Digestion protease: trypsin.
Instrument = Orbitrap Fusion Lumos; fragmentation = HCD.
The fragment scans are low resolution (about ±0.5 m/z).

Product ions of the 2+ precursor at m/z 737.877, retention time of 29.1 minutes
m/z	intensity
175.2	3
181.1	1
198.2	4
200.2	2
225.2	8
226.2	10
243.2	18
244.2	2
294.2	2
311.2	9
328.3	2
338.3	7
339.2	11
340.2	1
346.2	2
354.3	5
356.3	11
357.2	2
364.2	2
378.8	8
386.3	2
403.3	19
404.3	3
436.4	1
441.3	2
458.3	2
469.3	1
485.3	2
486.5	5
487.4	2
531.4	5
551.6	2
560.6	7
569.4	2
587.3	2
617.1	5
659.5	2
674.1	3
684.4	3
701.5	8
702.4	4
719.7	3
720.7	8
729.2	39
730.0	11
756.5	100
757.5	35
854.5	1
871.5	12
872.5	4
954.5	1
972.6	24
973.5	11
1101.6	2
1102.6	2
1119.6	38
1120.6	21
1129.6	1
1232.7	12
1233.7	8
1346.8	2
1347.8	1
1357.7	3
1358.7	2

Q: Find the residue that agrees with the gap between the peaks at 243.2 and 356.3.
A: The distance between the peaks is 113.1, which fits the residue mass of leucine or isoleucine (L/I), 113.1.

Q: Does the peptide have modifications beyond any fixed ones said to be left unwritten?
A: Modifications to report: none.

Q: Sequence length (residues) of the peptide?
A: It contains 12 residues.

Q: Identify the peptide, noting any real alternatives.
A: QNIFTDPQKPMR
Confidence in the match: near certain

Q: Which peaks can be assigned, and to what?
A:
ion	m/z
y1	175.2
y3	403.3
y4	531.4
y5	659.5
y6	756.5
y6++	378.8
y7	871.5
y8	972.6
y9	1119.6
y9++	560.6
y10	1232.7
y10++	617.1
y11++	674.1
b2	243.2
b3	356.3
y9-H2O	1101.6
y9-NH3	1102.6
b2-H2O	225.2
b2-NH3	226.2
b3-H2O	338.3
b3-NH3	339.2
b4-H2O	485.3
b5-NH3	587.3
b6-H2O	701.5
a3	328.3
precursor-H2O++	729.2
b3 isotope	357.2
y3 isotope	404.3
y6 isotope	757.5
y7 isotope	872.5
y8 isotope	973.5
y9 isotope	1120.6
y10 isotope	1233.7

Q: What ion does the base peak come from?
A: Identity of m/z 756.5: y6 - the last 6 residues (PQKPMR), charge 1+.

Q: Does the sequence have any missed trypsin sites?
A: No missed sites.

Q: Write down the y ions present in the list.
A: y1, y3, y4, y5, y6, y7, y8, y9, y10 and y11.

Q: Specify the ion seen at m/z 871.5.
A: The ion y7 gives the peak at m/z 871.5; it corresponds to the last 7 residues (DPQKPMR), charge 1+.